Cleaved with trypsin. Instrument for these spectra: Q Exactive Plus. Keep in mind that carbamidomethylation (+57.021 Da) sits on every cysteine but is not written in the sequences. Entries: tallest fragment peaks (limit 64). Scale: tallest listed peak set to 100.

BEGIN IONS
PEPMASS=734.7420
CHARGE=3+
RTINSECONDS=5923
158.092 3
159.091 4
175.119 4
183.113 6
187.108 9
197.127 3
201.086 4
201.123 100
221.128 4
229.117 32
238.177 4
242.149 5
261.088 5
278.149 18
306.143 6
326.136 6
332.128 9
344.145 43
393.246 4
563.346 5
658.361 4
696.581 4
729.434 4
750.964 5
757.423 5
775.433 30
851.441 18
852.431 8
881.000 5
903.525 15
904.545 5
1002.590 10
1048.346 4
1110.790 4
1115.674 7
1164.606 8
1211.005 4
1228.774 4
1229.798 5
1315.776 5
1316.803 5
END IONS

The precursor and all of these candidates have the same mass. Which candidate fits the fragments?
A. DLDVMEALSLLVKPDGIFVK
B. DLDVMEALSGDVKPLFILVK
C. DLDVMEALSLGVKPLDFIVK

Which one? A, DLDVMEALSLLVKPDGIFVK.

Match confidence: almost certain
Peak assignments:
| m/z | ion |
|---|---|
| 197.127 | y3²⁺ |
| 201.086 | internal-EA |
| 201.123 | a2 |
| 229.117 | b2 |
| 261.088 | internal-ME |
| 326.136 | b3-H2O |
| 332.128 | internal-MEA |
| 344.145 | b3 |
| 393.246 | y3 |
| 563.346 | y5 |
| 757.423 | y7-H2O |
| 775.433 | y7 |
| 903.525 | y8 |
| 1002.590 | y9 |
| 1115.674 | y10 |
| 1228.774 | y11 |
| 1315.776 | y12 |